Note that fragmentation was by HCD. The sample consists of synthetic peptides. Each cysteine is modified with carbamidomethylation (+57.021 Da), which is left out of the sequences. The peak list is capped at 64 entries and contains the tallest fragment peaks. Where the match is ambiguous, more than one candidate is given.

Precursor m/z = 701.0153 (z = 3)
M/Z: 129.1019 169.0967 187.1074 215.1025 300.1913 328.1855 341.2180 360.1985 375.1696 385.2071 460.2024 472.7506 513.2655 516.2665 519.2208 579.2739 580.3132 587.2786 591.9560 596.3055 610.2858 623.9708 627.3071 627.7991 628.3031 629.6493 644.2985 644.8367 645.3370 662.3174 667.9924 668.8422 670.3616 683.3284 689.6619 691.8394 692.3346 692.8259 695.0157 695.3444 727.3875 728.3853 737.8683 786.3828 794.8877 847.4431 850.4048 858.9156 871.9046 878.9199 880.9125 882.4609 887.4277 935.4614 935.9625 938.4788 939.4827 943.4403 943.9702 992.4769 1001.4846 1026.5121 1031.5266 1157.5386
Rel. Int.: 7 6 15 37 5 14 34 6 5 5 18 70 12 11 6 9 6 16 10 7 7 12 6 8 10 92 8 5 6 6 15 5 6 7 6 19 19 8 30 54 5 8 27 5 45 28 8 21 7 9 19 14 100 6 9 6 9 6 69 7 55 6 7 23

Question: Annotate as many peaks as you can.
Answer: 341.2180 (y3 +PPK), 847.4431 (y8), 472.7506 (y9++ +P), 1031.5266 (y10 +S), 516.2665 (y10++), 580.3132 (y11++ +K), 644.8367 (y12++ +E), 737.8683 (y14++ +GE), 794.8877 (y15++ +N), 858.9156 (y16++ +Q), 887.4277 (y17++ +G), 591.9560 (y17+++), 943.9702 (y18++ +L), 629.6493 (y18+++), 1001.4846 (y19++ +D), 667.9924 (y19+++), 215.1025 (b2 +VD), 328.1855 (b3 +L), 385.2071 (b4 +G), 513.2655 (b5 +Q), 627.3071 (b6 +N), 1157.5386 (b11), 579.2739 (b11++), 627.7991 (b12++ +P), 880.9125 (b17++), 129.1019 (y1-H2O), 850.4048 (y16-NH3++), 878.9199 (y17-NH3++), 935.4614 (y18-NH3++), 992.4769 (y19-H2O++), 610.2858 (b6-NH3), 871.9046 (b17-H2O++), 187.1074 (a2), 300.1913 (a3), 695.0157 (precursor-H2O+++), 695.3444 (precursor-NH3+++), 628.3031 (b12++ M+1), 645.3370 (y12++ M+1), 935.9625 (y18-NH3++ M+1)

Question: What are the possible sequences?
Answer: VDLGQNGEEKSPPNASHPPK (99%)